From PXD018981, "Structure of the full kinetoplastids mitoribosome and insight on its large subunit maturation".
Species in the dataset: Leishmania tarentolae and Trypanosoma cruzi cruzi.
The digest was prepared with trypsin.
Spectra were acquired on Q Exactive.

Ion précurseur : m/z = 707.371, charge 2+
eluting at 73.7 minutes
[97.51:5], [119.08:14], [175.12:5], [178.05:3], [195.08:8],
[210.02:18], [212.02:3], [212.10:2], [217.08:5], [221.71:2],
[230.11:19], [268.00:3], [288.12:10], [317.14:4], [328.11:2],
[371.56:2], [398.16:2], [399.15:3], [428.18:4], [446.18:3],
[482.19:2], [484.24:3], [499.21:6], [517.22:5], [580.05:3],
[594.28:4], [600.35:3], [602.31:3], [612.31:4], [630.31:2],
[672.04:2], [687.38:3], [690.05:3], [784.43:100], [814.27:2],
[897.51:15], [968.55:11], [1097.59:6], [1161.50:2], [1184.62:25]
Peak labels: y1+ (175.12); y5+ (600.35); y6+ (687.38); y7+ (784.43); y8+ (897.51); y9+ (968.55); y10+ (1097.59); y11+ (1184.62); b2+ (230.11); b3+ (317.14); b4+ (446.18); b5+ (517.22); b6+ (630.31); b2-H2O+ (212.10); b4-H2O+ (428.18); b5-H2O+ (499.21); a6+ (602.31); internal-SE (217.08); internal-SEA (288.12)
Sequence: TQSEALPSPSLQR (0.99)
Neutral mass: 1412.727 Da; Stretches of unproven order: T1-Q2, P9-Q12